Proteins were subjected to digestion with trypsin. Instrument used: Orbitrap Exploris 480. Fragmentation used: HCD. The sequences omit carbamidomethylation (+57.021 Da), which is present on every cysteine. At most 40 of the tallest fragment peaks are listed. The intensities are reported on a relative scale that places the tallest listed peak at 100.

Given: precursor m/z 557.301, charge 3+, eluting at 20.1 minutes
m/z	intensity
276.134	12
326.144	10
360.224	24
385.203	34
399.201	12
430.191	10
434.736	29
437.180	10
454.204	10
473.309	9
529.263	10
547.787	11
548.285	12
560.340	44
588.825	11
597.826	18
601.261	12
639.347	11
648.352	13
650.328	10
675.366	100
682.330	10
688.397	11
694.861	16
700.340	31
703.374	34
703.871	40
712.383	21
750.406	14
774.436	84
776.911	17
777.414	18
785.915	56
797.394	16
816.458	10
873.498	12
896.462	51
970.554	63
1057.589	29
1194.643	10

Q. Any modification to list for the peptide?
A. No.

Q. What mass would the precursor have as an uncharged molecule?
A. That works out to 1668.881 Da: (m/z − 1.00728) × 3.

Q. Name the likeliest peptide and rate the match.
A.
* VFQTHSPVVDSINVK (confident)

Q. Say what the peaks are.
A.
276.134	int. FQ
326.144	int. THS
360.224	y3
399.201	b7^2
430.191	int. DSIN
454.204	int. QTHS
473.309	y4
560.340	y5
588.825	y11-H2O^2
597.826	y11^2
639.347	y12-H2O^2
648.352	y12^2
675.366	y6
682.330	b6-H2O
700.340	b6
703.374	y13-H2O^2
703.871	y13-H2O^2 13C
712.383	y13^2
774.436	y7
776.911	y14-H2O^2
777.414	y14-H2O^2 13C
785.915	y14^2
797.394	b7
873.498	y8
896.462	b8
970.554	y9
1057.589	y10
1194.643	y11

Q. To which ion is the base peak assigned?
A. m/z 675.366 = y6; the last 6 residues (DSINVK), charge 1+.